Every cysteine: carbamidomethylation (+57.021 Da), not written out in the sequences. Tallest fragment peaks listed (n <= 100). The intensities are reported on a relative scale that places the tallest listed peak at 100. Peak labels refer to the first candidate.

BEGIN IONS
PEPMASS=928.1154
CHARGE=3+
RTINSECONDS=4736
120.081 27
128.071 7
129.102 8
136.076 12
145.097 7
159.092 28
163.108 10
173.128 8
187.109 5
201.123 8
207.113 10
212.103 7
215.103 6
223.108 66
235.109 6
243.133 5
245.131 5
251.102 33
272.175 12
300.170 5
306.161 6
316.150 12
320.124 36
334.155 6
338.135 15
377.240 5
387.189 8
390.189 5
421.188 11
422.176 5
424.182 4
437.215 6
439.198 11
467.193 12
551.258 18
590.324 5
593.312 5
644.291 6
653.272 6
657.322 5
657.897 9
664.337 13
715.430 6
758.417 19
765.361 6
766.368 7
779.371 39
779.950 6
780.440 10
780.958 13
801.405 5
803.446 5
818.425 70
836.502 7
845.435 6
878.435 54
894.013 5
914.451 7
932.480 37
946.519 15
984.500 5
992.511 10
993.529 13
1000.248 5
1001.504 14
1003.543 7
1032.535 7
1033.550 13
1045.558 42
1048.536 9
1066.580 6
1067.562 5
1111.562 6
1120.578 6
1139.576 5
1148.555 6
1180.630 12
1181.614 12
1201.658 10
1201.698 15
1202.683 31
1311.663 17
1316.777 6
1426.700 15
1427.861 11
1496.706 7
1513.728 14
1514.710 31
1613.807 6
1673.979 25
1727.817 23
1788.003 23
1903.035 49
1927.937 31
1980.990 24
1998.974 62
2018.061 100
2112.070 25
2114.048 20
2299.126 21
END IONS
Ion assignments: [(120.081, "Imm-F"), (129.102, "y1-H2O"), (136.076, "Imm-Y"), (159.092, "Imm-W"), (223.108, "a2"), (251.102, "b2"), (316.150, "int TVD"), (320.124, "b3-H2O"), (338.135, "b3"), (387.189, "int ATVD"), (421.188, "int SFW"), (467.193, "b4-H2O"), (653.272, "b5-H2O"), (766.368, "b6-H2O"), (801.405, "y7-NH3"), (818.425, "y7"), (946.519, "y8"), (1033.550, "y9"), (1180.630, "y10"), (1311.663, "y11"), (1426.700, "y12"), (1496.706, "y13-NH3"), (1513.728, "y13"), (1727.817, "y15"), (1927.937, "y17"), (1980.990, "y18-H2O"), (1998.974, "y18"), (2112.070, "y19")]
Potential peptides: {"SYSFWLATVDVSDMFSKP[Oxidation]QSETLK": 0.95}
Modified residues: oxidation on P18
Molecular formula: C126H188N28O41S
Precursor error: +1.3 ppm
Explained intensity: 40%
Cleavages seen: 13 of 23
Source protein: Collagen alpha-5(IV) chain (COL4A5, P29400)
Location: 1644-1667
Protein's organism: Homo sapiens
Precursor neutral mass: 2781.324 Da
Termini: one end was not made by the enzyme
Order not fixed by the main ion series: S1-Y2, F4-W5, T8-V9, D10-V11, P18-K24

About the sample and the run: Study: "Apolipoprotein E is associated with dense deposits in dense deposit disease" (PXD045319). The sample derives from Homo sapiens. Sample details: material: laser-microdissected glomeruli (FFPE kidney biopsy). Enzyme: trypsin.